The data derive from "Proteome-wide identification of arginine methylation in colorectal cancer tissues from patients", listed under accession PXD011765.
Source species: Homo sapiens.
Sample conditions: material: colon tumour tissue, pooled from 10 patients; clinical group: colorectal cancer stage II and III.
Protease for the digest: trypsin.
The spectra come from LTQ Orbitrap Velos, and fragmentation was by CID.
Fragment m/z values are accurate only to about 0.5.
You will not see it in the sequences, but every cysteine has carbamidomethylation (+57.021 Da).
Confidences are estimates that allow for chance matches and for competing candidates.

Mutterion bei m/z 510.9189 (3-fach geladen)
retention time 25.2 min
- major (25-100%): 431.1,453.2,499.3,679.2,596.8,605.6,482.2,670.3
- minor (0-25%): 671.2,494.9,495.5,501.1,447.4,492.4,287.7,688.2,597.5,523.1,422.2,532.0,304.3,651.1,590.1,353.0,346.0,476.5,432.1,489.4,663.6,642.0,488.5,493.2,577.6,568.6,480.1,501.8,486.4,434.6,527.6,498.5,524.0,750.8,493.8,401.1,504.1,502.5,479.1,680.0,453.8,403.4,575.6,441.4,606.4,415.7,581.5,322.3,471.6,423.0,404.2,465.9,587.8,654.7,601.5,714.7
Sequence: SSFFSDR[+14.0157]GSGSR[+14.0157]GR
Assignment confidence: 0.70
Alternatives: SSFFSDR[+14.0157]GSGSRGR[+14.0157] (0.05)
Localization is not certain.
Observed mass: 1529.735 Da
Peak identities, taking the likeliest candidate: 431.1 (y8^2); 453.2 (y12^3 or b13^3); 679.2 (y12^2 or b13^2); 605.6 (y11^2); 532.0 (y10^2); 346.0 (y7^2); 489.4 (y4); 488.5 (y9^2)